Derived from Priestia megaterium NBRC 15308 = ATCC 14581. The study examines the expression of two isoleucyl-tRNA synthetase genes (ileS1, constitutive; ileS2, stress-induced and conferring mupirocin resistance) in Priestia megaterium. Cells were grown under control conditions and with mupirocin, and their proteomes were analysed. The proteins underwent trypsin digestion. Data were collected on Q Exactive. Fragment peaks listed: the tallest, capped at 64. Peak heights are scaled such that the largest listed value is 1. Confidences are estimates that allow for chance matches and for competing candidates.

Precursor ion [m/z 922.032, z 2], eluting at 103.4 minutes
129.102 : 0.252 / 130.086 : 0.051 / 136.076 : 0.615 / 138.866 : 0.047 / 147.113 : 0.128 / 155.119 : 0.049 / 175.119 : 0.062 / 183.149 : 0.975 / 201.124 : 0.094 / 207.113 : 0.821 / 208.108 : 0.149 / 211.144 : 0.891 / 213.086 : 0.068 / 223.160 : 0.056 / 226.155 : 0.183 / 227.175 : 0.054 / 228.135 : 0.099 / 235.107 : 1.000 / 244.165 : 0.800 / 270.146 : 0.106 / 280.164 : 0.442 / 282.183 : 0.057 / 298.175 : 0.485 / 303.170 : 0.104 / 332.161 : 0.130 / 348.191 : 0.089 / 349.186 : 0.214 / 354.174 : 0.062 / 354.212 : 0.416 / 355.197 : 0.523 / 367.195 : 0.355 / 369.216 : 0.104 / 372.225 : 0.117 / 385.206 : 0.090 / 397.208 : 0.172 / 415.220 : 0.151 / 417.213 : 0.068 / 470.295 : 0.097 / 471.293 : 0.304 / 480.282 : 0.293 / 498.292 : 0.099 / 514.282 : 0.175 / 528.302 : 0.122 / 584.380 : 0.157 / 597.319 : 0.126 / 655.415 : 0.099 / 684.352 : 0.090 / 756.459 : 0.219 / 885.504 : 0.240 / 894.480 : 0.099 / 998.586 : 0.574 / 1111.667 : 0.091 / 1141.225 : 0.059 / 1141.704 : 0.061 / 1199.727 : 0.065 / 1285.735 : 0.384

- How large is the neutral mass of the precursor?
  1842.049 Da, calculated as (m/z − 1.00728) × 2.

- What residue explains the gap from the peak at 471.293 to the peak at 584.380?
  The gap is 113.087, which matches leucine or isoleucine (L/I), residue mass 113.084.

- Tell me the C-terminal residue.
  K, lysine.

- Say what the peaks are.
  y1 147.11, y2 244.17, y3 372.23, y4 471.29, y5 584.38, y6 655.42, y7 756.46, y8 885.50, y9 998.59, y10 1111.67, y12 1285.74, b2 235.11, b3 348.19, y1-18 129.10, y1-17 130.09, y2-18 226.16, y3-18 354.21, y3-17 355.20, a2 207.11, internal LP-28 183.15, internal LS 201.12, internal LP 211.14, internal II 227.18, internal VQ 228.14, internal PLS-18 280.16, internal ALP 282.18, internal PLS 298.18, internal PLSS 385.21, internal IETA 415.22, internal PLSSI 498.29, Y immonium 136.08

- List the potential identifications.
  YALPLSSIIETAIVQPK
Confidence: 99%
Next best: none

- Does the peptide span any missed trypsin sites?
  None present.

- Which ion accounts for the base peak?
  Peak at m/z 235.107, assigned b2: the first 2 residues (YA), charge 1+.